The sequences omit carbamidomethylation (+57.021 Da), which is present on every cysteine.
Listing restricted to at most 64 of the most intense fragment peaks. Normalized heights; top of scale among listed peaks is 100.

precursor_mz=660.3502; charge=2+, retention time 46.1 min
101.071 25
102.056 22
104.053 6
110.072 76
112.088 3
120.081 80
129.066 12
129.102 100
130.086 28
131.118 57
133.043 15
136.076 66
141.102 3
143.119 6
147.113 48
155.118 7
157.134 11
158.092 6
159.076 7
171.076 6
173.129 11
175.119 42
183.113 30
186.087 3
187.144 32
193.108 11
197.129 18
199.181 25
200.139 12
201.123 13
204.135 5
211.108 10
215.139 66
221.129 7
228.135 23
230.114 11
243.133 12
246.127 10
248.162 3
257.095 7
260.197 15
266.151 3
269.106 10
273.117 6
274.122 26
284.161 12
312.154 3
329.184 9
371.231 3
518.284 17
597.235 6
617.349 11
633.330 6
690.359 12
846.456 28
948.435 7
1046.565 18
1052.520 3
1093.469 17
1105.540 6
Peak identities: 147.113 -> y1 +K, 260.197 -> y2 +L, 518.284 -> y4 +EE, 617.349 -> y5 +V, 846.456 -> y7 +TQ, 1046.565 -> y9 +TV, 274.122 -> b2 +LC, 129.102 -> y1-H2O, 130.086 -> y1-NH3, 371.231 -> y3-H2O, 246.127 -> a2, 101.071 -> Imm-Q, 102.056 -> Imm-E, 133.043 -> Imm-C(cam)
Top hit: LCTVTQVEELK - 0.99
Share of listed intensity explained: 32%
Residues whose order the peaks leave open: L1-C2, T3-V4, T5-Q6

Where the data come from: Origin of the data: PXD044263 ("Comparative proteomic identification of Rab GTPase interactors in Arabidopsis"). Material from Arabidopsis thaliana was analysed. The peptides come from proteins digested with trypsin. Recorded on Q Exactive.